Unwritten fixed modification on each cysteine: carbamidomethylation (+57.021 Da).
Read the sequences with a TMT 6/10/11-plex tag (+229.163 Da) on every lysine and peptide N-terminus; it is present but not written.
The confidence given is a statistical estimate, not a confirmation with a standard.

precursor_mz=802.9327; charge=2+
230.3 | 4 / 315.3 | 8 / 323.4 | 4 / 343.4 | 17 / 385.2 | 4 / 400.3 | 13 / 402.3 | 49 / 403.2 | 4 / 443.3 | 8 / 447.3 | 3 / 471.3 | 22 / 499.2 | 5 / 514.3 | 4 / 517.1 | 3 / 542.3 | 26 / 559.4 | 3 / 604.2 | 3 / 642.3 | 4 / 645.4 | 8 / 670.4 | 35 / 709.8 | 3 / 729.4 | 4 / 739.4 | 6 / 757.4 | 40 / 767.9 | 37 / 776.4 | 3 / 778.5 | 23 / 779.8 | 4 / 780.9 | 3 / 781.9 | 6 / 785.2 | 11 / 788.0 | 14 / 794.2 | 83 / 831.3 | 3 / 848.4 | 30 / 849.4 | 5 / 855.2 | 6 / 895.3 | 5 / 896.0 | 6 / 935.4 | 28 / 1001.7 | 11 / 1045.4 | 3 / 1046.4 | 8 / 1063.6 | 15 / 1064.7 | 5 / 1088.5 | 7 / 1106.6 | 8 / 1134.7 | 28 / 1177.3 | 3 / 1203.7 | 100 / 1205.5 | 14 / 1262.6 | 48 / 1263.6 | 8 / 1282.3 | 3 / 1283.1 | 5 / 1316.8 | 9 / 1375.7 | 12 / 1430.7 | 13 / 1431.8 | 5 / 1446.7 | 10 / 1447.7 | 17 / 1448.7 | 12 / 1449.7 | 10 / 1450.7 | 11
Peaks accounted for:
402.3	y3+
517.1	y4+
604.2	y5+
848.4	y7+
935.4	y8+
1063.6	y9+
1134.7	y10+
1205.5	y11+
1262.6	y12+
343.4	b1+
400.3	b2+
471.3	b3+
542.3	b4+
670.4	b5+
757.4	b6+
1001.7	b8+
1088.5	b9+
1203.7	b10+
1316.8	b11+
1430.7	b12+
385.2	y3-NH3+
499.2	y4-H2O+
831.3	y7-NH3+
1045.4	y9-H2O+
1046.4	y9-NH3+
739.4	b6-H2O+
315.3	a1+
443.3	a3+
514.3	a4+
642.3	a5+
729.4	a6+
794.2	p-H2O++
403.2	y3+ iso1
849.4	y7+ iso1
1064.7	y9+ iso1
1263.6	y12+ iso1
1431.8	b12+ iso1
Top hit: LGAAQSPFSDLNR (confident)
Precursor error: -0.8 ppm; Bonds covered: 11 of 12; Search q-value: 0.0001; Protein match: Protein FAM241B (Fam241b, Q9D882); Protein's organism: Mus musculus

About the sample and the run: The sample was obtained from Mus musculus. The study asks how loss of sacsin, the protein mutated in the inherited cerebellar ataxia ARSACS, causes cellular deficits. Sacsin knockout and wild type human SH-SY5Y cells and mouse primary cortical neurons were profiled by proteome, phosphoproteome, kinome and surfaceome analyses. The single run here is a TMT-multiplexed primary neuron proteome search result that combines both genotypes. The proteins underwent trypsin digestion. How were the ions fragmented? By CID. Low-resolution MS/MS; allow 0.5 m/z on fragment masses.